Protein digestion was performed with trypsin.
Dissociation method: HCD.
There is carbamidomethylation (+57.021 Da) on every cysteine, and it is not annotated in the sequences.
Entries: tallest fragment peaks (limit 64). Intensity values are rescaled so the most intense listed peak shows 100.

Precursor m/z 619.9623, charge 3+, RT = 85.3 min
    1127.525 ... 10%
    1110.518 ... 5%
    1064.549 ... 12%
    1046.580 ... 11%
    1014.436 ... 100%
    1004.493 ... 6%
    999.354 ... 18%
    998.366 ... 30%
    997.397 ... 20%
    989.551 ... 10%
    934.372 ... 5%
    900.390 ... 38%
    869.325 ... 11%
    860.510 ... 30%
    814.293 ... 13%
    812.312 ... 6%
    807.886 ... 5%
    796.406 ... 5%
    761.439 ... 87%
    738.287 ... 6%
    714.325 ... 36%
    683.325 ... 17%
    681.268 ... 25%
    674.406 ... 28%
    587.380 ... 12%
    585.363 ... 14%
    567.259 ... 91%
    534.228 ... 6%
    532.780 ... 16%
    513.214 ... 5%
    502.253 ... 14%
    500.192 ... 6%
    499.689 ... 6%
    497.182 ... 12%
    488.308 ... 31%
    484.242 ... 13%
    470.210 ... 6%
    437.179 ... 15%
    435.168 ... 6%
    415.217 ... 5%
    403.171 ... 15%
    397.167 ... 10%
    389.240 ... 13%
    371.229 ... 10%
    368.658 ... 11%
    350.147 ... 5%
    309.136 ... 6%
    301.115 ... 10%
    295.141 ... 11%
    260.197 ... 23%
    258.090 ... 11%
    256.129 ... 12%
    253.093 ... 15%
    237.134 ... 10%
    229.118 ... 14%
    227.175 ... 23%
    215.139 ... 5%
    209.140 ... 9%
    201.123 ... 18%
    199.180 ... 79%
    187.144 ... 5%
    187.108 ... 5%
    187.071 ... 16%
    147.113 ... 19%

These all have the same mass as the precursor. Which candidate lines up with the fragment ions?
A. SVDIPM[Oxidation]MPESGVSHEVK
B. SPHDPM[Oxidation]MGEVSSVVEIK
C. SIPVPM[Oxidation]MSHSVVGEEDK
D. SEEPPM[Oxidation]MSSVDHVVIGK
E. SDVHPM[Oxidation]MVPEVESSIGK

B (SPHDPM[Oxidation]MGEVSSVVEIK). How many b and y ions does each candidate match? 3 for A, 18 for B, 2 for C, 1 for D and 1 for E.

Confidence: good
Also possible: SPHDPMM[Oxidation]GEVSSVVEIK [speculative]
Peak labels for the leading candidate:
- 147.113: y1
- 260.197: y2
- 350.147: int. PHD
- 371.229: y3-H2O
- 389.240: y3
- 415.217: int. SVVE
- 435.168: b8^2
- 437.179: b4
- 488.308: y4
- 497.182: int. HDPM[Oxidation]
- 499.689: b9^2
- 500.192: b9^2 M+1
- 534.228: b5
- 587.380: y5
- 674.406: y6
- 681.268: b6
- 761.439: y7
- 812.312: b7
- 860.510: y8
- 869.325: b8
- 934.372: b9-CH4SO
- 989.551: y9
- 998.366: b9
- 1046.580: y10